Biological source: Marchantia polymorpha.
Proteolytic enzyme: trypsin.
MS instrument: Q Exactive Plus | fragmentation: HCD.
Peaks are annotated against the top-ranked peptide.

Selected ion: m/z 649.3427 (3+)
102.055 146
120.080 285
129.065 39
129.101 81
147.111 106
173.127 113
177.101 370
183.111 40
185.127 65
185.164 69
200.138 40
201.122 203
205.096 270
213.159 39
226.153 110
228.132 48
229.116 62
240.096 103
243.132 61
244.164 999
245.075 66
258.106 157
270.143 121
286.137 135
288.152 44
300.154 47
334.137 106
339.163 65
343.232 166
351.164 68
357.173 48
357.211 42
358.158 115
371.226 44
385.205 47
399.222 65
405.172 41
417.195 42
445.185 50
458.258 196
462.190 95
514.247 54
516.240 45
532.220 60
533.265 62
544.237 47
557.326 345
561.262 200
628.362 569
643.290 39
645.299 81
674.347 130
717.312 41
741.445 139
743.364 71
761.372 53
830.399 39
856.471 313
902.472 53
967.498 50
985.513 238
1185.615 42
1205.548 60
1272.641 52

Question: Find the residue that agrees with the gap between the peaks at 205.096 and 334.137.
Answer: The gap is 129.041, which matches glutamate (E), residue mass 129.043.

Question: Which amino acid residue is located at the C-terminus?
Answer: K, lysine.

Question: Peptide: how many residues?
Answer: Length: 18 residues.

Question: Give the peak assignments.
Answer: imm E (102.055), imm F (120.080), y1-H2O (129.101), y1 (147.111), LS-CO internal (173.127), a2 (177.101), LS-H2O internal (183.111), LA internal (185.127), VL-CO internal (185.164), QV-CO internal (200.138), LS internal (201.122), b2 (205.096), VL internal (213.159), y2-H2O (226.153), QV internal (228.132), DL internal (229.116), EQ-H2O internal (240.096), LE internal (243.132), y2 (244.164), ED internal (245.075), EQ internal (258.106), LSS-H2O internal (270.143), AVD internal (286.137), LSS internal (288.152), DLA internal (300.154), b3 (334.137), EQV-H2O internal (339.163), y3 (343.232), EQV internal (357.173), LED internal (358.158), y7²⁺ (371.226), AVDV internal (385.205), DLAV internal (399.222), FEQ internal (405.172), SSLE internal (417.195), y4 (458.258), b4 (462.190), a5 (533.265), b5-NH3 (544.237), y5 (557.326), b5 (561.262), y6 (628.362), b6 (674.347), y7 (741.445), b7-H2O (743.364), b7 (761.372), b8-H2O (830.399), y8 (856.471), y9-H2O (967.498), y9 (985.513)

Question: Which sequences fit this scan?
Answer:
- GFEQVLSSLEDLAVDVPK	firm

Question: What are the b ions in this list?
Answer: b2, b3, b4, b5, b6 and b7.

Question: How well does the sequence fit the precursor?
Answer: Against the calculated m/z of 649.3421, the error is +0.9 ppm.